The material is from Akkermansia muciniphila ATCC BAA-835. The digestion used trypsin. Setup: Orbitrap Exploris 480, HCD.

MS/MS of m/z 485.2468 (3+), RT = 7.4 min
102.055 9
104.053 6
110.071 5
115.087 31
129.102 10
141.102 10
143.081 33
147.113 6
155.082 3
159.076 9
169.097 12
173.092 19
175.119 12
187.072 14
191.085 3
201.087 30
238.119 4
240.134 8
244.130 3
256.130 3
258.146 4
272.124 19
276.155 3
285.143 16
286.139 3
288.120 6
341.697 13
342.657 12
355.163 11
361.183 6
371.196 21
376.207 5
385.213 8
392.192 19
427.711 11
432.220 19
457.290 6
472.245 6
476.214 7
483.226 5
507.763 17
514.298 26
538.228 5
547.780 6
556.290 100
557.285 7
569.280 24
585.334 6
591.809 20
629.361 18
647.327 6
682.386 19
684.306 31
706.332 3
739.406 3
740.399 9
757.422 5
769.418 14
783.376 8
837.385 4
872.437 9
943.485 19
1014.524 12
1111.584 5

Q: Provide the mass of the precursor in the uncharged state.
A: M = (m/z − 1.00728) × 3 = 1452.719 Da.

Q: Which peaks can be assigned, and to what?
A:
y1 +K	147.113
y2 +E	276.155
y5 +PKQ	629.361
y6 +Q	757.422
y8 +AD	943.485
y8(2+)	472.245
y9 +A	1014.524
y9(2+)	507.763
y10 +P	1111.584
y10(2+)	556.290
y11(2+) +A	591.809
b2 +AA	143.081
b3 +E	272.124
y1-H2O	129.102
y2-H2O	258.146
y4-H2O	514.298
y6-H2O	739.406
y6-NH3	740.399
y10-NH3(2+)	547.780
y12-H2O(2+)	647.327
a2	115.087
a3	244.130
int(AP-CO)	141.102
int(AP)	169.097
int(AE-CO)	173.092
int(AE)	201.087
int(APA)	240.134
int(PAAD)	355.163
imm E	102.055

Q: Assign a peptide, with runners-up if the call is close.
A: AAEAPAADQPKQEK, very strong
Apparently also in the isolation window: DAVDHAADR (2+), giving y1 175.119, b2 187.072, b3 286.139, y3 361.183, y4 432.220, b5 538.228, y5 569.280, y6 684.306, y7 783.376